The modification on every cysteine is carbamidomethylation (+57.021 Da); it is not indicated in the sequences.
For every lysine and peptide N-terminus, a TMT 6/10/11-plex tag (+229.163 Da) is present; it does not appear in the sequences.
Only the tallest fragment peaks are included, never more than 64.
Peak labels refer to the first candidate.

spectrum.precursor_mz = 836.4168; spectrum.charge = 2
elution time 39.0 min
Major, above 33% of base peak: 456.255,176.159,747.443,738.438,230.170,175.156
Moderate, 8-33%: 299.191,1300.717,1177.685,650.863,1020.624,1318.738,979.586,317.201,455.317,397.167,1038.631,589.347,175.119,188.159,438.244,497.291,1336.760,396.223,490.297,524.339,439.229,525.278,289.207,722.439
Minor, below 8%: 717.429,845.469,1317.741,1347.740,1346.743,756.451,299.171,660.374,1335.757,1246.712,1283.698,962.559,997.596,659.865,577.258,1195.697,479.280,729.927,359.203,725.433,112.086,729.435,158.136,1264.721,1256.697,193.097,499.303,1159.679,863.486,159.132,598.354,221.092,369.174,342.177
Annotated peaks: 112.086 [Imm-R-NH3] | 175.119 [y1] | 230.170 [whole tag] | 342.177 [y3-NH3] | 359.203 [y3] | 369.174 [a1] | 397.167 [b1] | 438.244 [y4-H2O] | 439.229 [y4-NH3] | 456.255 [y4] | 490.297 [y7-H3PO4^2] | 497.291 [b3-H3PO4] | 525.278 [y5-H3PO4] | 577.258 [b3-H2O] | 589.347 [y9-H3PO4^2] | 979.586 [y7-H3PO4] | 1177.685 [y9-H3PO4]
Plausible peptides:
#1 S[+79.9663]PTPKS[+79.9663]PPSR: 0.95
Mods: phosphorylation on S1 and phosphorylation on S6 | Calculated mass: 1670.8200 Da | Mass error: -0.6 ppm | Intensity explained: 33% | Backbone bonds with an ion: 4 of 9 | Protein: Alpha-parvin (PARVA, Q9NVD7) | Position in protein: 14-23 | Observed mass: 1670.819 Da

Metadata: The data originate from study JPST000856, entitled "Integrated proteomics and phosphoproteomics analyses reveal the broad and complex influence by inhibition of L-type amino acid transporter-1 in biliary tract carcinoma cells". Organism: Homo sapiens. Conditions of this sample: strain: KKU-100; material: biliary tract cancer cells; extract: IMAC phosphopeptide enrichment. The digestion used trypsin. Measurements were performed with Q Exactive as the instrument.